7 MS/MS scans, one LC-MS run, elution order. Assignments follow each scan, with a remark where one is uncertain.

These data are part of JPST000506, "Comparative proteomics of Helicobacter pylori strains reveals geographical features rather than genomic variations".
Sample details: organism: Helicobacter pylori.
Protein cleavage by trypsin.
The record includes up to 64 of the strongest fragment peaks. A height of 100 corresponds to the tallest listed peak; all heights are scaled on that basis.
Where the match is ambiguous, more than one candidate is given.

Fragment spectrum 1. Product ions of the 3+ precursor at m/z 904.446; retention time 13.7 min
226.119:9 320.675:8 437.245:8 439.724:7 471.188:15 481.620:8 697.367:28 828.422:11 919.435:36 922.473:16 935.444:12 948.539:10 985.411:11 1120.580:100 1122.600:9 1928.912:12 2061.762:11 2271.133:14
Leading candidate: unknown

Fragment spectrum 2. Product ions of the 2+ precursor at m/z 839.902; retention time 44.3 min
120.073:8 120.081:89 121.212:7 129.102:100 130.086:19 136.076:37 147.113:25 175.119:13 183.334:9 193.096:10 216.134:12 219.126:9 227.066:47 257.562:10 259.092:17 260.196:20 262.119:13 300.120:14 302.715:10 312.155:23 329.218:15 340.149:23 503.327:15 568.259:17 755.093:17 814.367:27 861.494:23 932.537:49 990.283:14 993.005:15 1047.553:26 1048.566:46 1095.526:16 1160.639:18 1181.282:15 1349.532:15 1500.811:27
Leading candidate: not identified

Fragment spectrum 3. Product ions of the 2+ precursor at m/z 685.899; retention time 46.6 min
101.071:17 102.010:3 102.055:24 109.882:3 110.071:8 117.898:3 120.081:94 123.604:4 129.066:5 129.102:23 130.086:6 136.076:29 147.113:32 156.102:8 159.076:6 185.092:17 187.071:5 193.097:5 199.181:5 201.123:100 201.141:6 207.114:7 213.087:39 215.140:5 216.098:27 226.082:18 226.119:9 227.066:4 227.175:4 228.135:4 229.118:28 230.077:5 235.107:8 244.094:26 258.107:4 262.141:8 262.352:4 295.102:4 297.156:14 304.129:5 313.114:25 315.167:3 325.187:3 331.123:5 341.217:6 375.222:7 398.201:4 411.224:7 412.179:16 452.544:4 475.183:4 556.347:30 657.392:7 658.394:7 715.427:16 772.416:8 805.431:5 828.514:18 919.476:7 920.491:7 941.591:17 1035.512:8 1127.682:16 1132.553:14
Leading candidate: NESVLIVQILDK [0.95]
Interpreted peaks:
101.071 17 immonium Q
102.010 3 ?
102.055 24 immonium E
109.882 3 ?
110.071 8 ?
117.898 3 ?
120.081 94 ?
123.604 4 ?
129.066 5 ?
129.102 23 y(1)-H2O
130.086 6 y(1)-NH3
136.076 29 ?
147.113 32 y(1)
156.102 8 ?
159.076 6 ?
185.092 17 ?
187.071 5 ?
193.097 5 ?
199.181 5 ?
201.123 100 ?
201.141 6 ?
207.114 7 ?
213.087 39 ?
215.140 5 ?
216.098 27 a(2)
226.082 18 b(2)-H2O
226.119 9 ?
227.066 4 b(2)-NH3
227.175 4 ?
228.135 4 ?
229.118 28 ?
230.077 5 ?
235.107 8 ?
244.094 26 b(2)
258.107 4 ?
262.141 8 y(2)
262.352 4 ?
295.102 4 ?
297.156 14 ?
304.129 5 ?
313.114 25 b(3)-H2O
315.167 3 ?
325.187 3 ?
331.123 5 b(3)
341.217 6 IVQ internal
375.222 7 y(3)
398.201 4 ?
411.224 7 ?
412.179 16 b(4)-H2O
452.544 4 ?
475.183 4 ?
556.347 30 ?
657.392 7 ?
658.394 7 ?
715.427 16 y(6)
772.416 8 ?
805.431 5 ?
828.514 18 y(7)
919.476 7 ?
920.491 7 ?
941.591 17 y(8)
1035.512 8 ?
1127.682 16 y(10)
1132.553 14 ?

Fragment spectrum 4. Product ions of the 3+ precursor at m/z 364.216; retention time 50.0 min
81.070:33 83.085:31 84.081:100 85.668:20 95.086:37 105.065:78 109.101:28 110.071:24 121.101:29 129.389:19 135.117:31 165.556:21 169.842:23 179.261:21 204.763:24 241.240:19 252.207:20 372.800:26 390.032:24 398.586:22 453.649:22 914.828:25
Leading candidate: not identified

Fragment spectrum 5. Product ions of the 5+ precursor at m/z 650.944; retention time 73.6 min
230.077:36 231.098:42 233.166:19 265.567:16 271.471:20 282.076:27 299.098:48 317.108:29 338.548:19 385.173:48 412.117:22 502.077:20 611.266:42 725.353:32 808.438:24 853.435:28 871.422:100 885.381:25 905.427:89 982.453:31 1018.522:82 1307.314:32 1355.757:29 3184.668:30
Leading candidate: DNSIIFGHALSGNLHFVVTPILENETERK [0.60]
Interpreted peaks:
230.077 36 b(2)
231.098 42 ?
233.166 19 ?
265.567 16 ?
271.471 20 ?
282.076 27 ?
299.098 48 b(3)-H2O
317.108 29 b(3)
338.548 19 ?
385.173 48 ?
412.117 22 ?
502.077 20 ?
611.266 42 ?
725.353 32 ?
808.438 24 ?
853.435 28 b(16)-H2O++
871.422 100 ?
885.381 25 ?
905.427 89 y(7)
982.453 31 ?
1018.522 82 y(8)
1307.314 32 ?
1355.757 29 ?
3184.668 30 ?

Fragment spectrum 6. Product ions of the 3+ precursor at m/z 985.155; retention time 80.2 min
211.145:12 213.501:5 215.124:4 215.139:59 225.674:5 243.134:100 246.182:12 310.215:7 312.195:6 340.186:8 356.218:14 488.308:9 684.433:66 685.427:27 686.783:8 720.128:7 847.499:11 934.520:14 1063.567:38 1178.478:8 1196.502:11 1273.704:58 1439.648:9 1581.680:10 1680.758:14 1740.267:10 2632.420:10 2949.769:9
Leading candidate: LELEGPFGDHTGYYTPIESYPVLEVK [0.90]
Interpreted peaks:
211.145 12 PI internal
213.501 5 ?
215.124 4 ?
215.139 59 a(2)
225.674 5 ?
243.134 100 b(2)
246.182 12 y(2)
310.215 7 PVL internal
312.195 6 ?
340.186 8 PIE internal
356.218 14 b(3)
488.308 9 y(4)
684.433 66 y(6)
685.427 27 ?
686.783 8 ?
720.128 7 ?
847.499 11 y(7)
934.520 14 y(8)
1063.567 38 y(9)
1178.478 8 ?
1196.502 11 ?
1273.704 58 y(11)
1439.648 9 ?
1581.680 10 ?
1680.758 14 b(15)
1740.267 10 ?
2632.420 10 ?
2949.769 9 ?

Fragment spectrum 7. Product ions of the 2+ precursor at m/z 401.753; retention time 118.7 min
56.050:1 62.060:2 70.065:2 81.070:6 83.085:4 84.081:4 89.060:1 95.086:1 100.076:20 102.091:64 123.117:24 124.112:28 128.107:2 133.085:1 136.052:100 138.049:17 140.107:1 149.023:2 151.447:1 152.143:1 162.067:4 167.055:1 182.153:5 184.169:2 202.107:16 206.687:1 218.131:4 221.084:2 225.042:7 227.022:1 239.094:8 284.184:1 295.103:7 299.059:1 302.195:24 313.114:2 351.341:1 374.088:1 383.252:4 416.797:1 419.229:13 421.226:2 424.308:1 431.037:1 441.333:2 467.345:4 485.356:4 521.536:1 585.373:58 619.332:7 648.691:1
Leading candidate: not identified